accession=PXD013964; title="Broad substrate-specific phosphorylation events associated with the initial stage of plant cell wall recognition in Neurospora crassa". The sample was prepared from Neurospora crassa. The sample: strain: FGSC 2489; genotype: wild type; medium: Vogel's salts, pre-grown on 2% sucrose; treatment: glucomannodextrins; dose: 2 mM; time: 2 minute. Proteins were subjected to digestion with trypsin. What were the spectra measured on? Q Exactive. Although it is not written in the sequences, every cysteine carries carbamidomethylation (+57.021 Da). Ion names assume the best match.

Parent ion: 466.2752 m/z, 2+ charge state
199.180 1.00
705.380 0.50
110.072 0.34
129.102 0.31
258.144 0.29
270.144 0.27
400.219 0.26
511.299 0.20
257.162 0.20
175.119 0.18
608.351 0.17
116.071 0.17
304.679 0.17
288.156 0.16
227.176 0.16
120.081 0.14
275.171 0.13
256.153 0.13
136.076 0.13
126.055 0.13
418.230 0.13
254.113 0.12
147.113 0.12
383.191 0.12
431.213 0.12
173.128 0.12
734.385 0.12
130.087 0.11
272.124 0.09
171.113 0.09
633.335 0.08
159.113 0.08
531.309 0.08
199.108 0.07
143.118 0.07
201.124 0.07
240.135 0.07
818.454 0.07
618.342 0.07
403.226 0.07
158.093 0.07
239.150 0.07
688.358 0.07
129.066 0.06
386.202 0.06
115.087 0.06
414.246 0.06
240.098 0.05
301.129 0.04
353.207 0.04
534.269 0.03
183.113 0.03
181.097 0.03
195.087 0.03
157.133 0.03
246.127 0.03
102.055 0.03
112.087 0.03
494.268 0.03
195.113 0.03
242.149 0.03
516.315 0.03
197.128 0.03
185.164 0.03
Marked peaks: 147.113 [y1+]; 275.171 [y2+]; 418.230 [y3+]; 531.309 [y4+]; 618.342 [y5+]; 705.380 [y6+]; 818.454 [y7+]; 227.176 [b2+]; 129.102 [y1-H2O+]; 130.087 [y1-NH3+]; 257.162 [y2-H2O+]; 258.144 [y2-NH3+]; 400.219 [y3-H2O+]; 688.358 [y6-NH3+]; 199.180 [a2+]; 270.144 [internal ISS-H2O]; 288.156 [internal ISS]; 431.213 [internal SSIE(me)]
Peptide candidates:
  IISSIE(me)QK [fairly confident]
Modifications: methylation on E6
Elemental formula: C41H74N10O14
Explained intensity: 51%
Backbone bonds with an ion: 7 of 7
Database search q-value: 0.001
Species: Neurospora crassa
Observed mass: 930.536 Da
Residues the ladder does not order: none